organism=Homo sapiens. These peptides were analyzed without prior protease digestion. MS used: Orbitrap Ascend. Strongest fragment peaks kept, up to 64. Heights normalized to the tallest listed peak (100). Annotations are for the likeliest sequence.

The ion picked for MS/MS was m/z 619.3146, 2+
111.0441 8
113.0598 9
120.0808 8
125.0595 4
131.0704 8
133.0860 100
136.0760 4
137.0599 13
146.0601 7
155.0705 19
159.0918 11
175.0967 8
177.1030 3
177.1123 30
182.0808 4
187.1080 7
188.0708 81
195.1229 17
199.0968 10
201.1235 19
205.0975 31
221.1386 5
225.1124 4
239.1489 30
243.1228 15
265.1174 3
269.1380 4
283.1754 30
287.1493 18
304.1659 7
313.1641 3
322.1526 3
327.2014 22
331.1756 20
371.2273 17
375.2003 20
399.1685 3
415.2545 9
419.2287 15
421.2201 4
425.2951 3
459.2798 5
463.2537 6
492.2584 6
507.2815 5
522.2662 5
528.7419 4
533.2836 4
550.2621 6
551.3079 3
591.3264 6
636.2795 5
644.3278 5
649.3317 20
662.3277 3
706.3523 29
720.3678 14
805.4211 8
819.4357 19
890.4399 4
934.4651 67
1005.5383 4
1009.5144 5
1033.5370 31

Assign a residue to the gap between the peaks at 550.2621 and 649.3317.
For a gap of 99.0696, the match is valine (V), with residue mass 99.0684.

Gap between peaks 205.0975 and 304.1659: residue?
Spacing 99.0684 -> valine (V), residue mass 99.0684.

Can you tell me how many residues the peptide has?
11 residues long.

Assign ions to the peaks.
- Imm-W, 159.0918
- a2, 201.1235
- y1, 205.0975
- y2, 304.1659
- int(PSH), 322.1526
- int(PSHV), 421.2201
- int(PSHVA), 492.2584
- a5, 522.2662
- b5, 550.2621
- int(PSHVAV), 591.3264
- b6, 649.3317
- b7, 720.3678
- b8, 819.4357
- b9, 934.4651
- a10, 1005.5383
- y9, 1009.5144
- b10, 1033.5370

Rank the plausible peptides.
DLPSHVAVDVW, firm

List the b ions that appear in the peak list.
b5, b6, b7, b8, b9 and b10.

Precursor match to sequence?
By calculation the m/z is 619.3142, which means an error of +0.6 ppm.